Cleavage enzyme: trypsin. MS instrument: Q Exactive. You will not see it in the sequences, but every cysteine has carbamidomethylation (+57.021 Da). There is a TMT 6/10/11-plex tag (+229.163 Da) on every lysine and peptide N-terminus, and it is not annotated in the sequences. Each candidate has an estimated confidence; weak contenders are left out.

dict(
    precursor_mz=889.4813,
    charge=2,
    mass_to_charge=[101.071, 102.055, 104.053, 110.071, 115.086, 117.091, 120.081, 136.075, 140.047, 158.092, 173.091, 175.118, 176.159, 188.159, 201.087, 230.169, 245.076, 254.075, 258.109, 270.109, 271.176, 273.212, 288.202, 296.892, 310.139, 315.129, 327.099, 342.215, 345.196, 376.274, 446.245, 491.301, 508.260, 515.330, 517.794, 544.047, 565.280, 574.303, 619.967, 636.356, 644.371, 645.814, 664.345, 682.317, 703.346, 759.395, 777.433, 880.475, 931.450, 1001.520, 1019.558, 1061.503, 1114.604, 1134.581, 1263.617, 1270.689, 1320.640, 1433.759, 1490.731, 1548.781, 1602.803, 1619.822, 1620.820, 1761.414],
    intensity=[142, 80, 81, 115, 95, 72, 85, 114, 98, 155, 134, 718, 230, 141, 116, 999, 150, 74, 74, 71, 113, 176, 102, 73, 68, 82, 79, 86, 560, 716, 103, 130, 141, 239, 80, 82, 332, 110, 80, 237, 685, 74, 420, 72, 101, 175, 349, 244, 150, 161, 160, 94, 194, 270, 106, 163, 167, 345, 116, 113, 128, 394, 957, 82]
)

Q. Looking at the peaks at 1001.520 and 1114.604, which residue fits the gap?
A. Gap of 113.084 observed, consistent with residue mass 113.084 for leucine or isoleucine (L/I).

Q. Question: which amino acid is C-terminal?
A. It is arginine (R).

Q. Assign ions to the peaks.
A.
* 175.118 = y1
* 288.202 = y2
* 515.330 = y5
* 644.371 = y6
* 759.395 = y7
* 1001.520 = y9
* 1114.604 = y10
* 1270.689 = y12
* 1433.759 = y13
* 345.196 = b1
* 508.260 = b2
* 565.280 = b3
* 664.345 = b4
* 777.433 = b5
* 1019.558 = b7
* 1134.581 = b8
* 1263.617 = b9
* 1320.640 = b10
* 158.092 = y1-NH3
* 271.176 = y2-NH3
* 342.215 = y3-NH3
* 636.356 = a4
* 880.475 = parent-H2O++
* 245.076 = int. ED
* 102.055 = imm. E
* 136.075 = imm. Y
* 230.169 = tag ion

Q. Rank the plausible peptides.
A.
1) DYGVLLEDQ(deam)GVALR | almost certain, 99%